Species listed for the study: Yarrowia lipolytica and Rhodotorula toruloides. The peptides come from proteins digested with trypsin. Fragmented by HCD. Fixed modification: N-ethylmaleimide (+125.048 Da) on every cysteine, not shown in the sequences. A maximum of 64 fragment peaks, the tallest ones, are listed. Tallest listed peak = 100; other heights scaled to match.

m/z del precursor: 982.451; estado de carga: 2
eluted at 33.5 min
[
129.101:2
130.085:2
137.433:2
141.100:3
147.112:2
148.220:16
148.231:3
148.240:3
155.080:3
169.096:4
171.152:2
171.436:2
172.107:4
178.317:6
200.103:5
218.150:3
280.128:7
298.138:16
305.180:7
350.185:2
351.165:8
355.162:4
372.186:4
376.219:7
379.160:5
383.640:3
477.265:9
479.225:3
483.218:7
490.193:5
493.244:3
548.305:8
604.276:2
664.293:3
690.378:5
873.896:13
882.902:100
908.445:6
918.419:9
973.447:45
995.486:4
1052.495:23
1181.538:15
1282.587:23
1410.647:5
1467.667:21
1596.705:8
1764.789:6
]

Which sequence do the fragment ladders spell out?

Converting the precursor at m/z 982.451 (2+) to neutral mass gives 1962.887 Da.

y series, C-terminal residue first, counted from water plus a proton (19.018):
y1 147.112: +128.094 = K
y2 218.150: +71.038 = A
y3 305.180: +87.030 = S
y4 376.219: +71.039 = A
y5 477.265: +101.046 = T
y6 548.305: +71.040 = A
y8 690.378: +142.073 = a mass that would fit A + A
y? 908.445: +218.067 = possibly A + M(+15.99), or M + S (order not shown)
y? 995.486: +87.041 = S
y? 1052.495: +57.009 = G
y? 1181.538: +129.043 = E
y? 1282.587: +101.049 = T
y? 1410.647: +128.060 = Q
y? 1467.667: +57.020 = G
y? 1596.705: +129.038 = E
y? 1764.789: +168.084 = possibly A + P (order not shown)
Subtracting the last y ion from MH+: 199.11 = possibly A + Q (order not shown)

Reading, N- to C-terminus: <gap 199.11><gap 168.084>EGQTEGS<gap 218.067><gap 142.073>ATASAK (unresolved stretches are given as masses).

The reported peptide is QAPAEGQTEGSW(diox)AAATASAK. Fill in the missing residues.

QA accounts for the 199.11 gap (calc. 199.096).
PA accounts for the 168.084 gap (calc. 168.090).
W(diox) accounts for the 218.067 gap (calc. 218.069).
AA accounts for the 142.073 gap (calc. 142.074).
The peptide's calculated mass is 1962.892 Da.

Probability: 90%
Marked peaks: 129.101 (y_1-H2O+); 130.085 (y_1-NH3+); 141.100 (internal-AP-CO); 147.112 (y_1+); 169.096 (internal-AP); 172.107 (a_2+); 200.103 (b_2+); 218.150 (y_2+); 280.128 (b_3-NH3+); 298.138 (internal-PAE); 305.180 (y_3+); 350.185 (b_4-H2O+); 351.165 (b_4-NH3+); 355.162 (internal-PAEG); 376.219 (y_4+); 477.265 (y_5+); 479.225 (b_5-H2O+); 483.218 (internal-PAEGQ); 548.305 (y_6+); 690.378 (y_8+); 873.896 (y_18-H2O++); 882.902 (y_18++); 908.445 (y_9+); 918.419 (y_19++); 973.447 (parent-H2O++); 995.486 (y_10+); 1052.495 (y_11+); 1181.538 (y_12+); 1282.587 (y_13+); 1410.647 (y_14+); 1467.667 (y_15+); 1596.705 (y_16+); 1764.789 (y_18+)